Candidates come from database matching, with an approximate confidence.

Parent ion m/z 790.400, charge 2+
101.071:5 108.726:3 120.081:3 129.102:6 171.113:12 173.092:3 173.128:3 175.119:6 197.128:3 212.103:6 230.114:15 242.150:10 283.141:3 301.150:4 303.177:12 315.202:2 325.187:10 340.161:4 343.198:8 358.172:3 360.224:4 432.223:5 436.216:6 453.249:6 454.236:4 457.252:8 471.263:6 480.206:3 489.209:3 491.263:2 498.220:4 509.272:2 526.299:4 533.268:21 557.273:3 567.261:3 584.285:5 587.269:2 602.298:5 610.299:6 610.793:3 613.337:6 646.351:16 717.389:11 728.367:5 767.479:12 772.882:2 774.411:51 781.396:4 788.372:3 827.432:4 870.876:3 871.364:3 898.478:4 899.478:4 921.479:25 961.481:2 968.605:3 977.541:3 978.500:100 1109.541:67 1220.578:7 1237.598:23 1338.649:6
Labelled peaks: 175.119 [y1] | 303.177 [y2] | 432.223 [y3] | 533.268 [y4] | 646.351 [y5] | 717.389 [y6] | 774.411 [y7] | 921.479 [y8] | 978.500 [y9] | 1109.541 [y10] | 1237.598 [y11] | 1338.649 [y12] | 171.113 [b2] | 242.150 [b3] | 343.198 [b4] | 602.298 [b6] | 961.481 [y9-NH3] | 1220.578 [y11-NH3] | 610.299 [y11-H2O++] | 610.793 [y11-NH3++] | 325.187 [b4-H2O] | 453.249 [b5-H2O] | 584.285 [b6-H2O] | 788.372 [b8-H2O] | 315.202 [a4] | 781.396 [precursor-H2O++] | 212.103 [internal-TQ-H2O] | 230.114 [internal-TQ] | 358.172 [internal-GATQ] | 101.071 [imm(Q)] | 120.081 [imm(F)]
Proposed peptide: LGATQMGFGAITEQR
How sure: 99%
Close rivals: nothing close
Formula: C67H110N20O22S
Cleavages seen: 13 of 14
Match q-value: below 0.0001
Source protein: ATP-dependent Clp protease ATP-binding subunit ClpX (clpX, B2UQZ1)
Residues: 303-317
Organism: Akkermansia muciniphila
Probable second peptide in the scan: TAQLKEPVCQGSLLAVDGVPGAGR/3 at m/z 789.42, with 173.092 [b2] | 301.150 [b3] | 457.252 [y5] | 613.337 [y7] | 728.367 [y8] | 827.432 [y9] | 898.478 [y10]

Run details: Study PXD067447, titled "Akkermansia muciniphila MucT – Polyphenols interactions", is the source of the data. The sample was prepared from Akkermansia muciniphila ATCC BAA-835. The protease used was trypsin. Acquired on Orbitrap Exploris 480 with HCD.